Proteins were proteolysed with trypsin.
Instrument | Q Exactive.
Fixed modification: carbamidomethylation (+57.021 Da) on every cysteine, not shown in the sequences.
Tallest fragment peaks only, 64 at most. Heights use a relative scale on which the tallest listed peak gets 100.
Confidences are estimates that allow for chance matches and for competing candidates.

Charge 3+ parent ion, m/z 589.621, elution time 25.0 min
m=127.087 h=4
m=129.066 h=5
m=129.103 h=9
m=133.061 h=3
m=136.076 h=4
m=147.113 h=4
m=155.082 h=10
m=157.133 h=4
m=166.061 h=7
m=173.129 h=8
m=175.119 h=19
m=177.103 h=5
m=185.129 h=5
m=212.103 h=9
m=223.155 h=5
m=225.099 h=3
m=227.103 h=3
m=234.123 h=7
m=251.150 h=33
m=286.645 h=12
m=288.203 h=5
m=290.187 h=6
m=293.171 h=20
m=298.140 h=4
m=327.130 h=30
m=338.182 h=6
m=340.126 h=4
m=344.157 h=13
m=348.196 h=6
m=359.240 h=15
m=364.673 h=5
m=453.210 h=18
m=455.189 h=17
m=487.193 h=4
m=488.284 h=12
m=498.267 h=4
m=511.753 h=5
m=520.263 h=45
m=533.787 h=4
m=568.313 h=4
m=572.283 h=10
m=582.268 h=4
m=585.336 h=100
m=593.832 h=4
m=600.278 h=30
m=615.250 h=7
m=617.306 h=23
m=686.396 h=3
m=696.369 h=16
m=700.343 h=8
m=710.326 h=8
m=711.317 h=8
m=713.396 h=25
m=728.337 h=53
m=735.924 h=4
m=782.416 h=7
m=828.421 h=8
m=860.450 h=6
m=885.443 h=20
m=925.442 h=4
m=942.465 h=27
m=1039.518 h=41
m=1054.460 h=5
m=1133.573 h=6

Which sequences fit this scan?
LHSDFQPGGDQPEAIR
Conf.: high, 99%

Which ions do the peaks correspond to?
127.087 = int PG-CO; 155.082 = int PG; 157.133 = int AI-CO; 175.119 = y1; 185.129 = int AI; 212.103 = int PGG; 223.155 = a2; 225.099 = int HS; 227.103 = int PE; 251.150 = b2; 288.203 = y2; 293.171 = y5²⁺; 298.140 = int PEA; 327.130 = int PGGD; 338.182 = b3; 340.126 = int HSD; 348.196 = y6-H2O²⁺; 359.240 = y3; 364.673 = b6²⁺; 453.210 = b4; 455.189 = int PGGDQ; 487.193 = int HSDF; 488.284 = y4; 511.753 = y10-NH3²⁺; 520.263 = y10²⁺; 568.313 = y5-NH3; 572.283 = a5; 582.268 = b5-H2O; 585.336 = y5; 600.278 = b5; 696.369 = y6-NH3; 700.343 = a6; 710.326 = b6-H2O; 711.317 = b6-NH3; 713.396 = y6; 728.337 = b6; 828.421 = y7; 885.443 = y8; 925.442 = y9-NH3; 942.465 = y9; 1039.518 = y10; 1054.460 = b10

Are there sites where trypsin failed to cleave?
No missed cleavages.